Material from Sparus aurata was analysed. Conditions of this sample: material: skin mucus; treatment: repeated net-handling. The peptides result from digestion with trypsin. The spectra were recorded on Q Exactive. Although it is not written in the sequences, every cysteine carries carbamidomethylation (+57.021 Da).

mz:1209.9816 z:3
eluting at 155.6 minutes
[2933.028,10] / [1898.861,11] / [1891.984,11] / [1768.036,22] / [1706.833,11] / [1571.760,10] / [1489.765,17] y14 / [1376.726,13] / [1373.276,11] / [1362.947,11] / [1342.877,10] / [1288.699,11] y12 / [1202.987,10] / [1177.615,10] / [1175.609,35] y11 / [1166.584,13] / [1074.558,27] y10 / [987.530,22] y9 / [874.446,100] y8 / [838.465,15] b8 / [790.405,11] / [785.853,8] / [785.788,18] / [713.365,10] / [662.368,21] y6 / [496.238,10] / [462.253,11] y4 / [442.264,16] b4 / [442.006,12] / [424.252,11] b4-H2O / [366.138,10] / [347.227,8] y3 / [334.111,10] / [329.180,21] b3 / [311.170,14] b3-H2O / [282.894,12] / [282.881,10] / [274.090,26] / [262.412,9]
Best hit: LQSLPAEVGCLSGLVTLALSENSLTSLPDSLDSLK
Match confidence: fairly confident
Formula: C157H267N39O56S | Calculated monoisotopic mass: 3626.8965 Da | Precursor error: +7.3 ppm | Explained intensity: 52% | Bond coverage: 12 of 34 | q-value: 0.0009 | From protein: Leucine-rich repeat protein SHOC-2 (SHOC2, A0A671VR39) | Protein's organism: Sparus aurata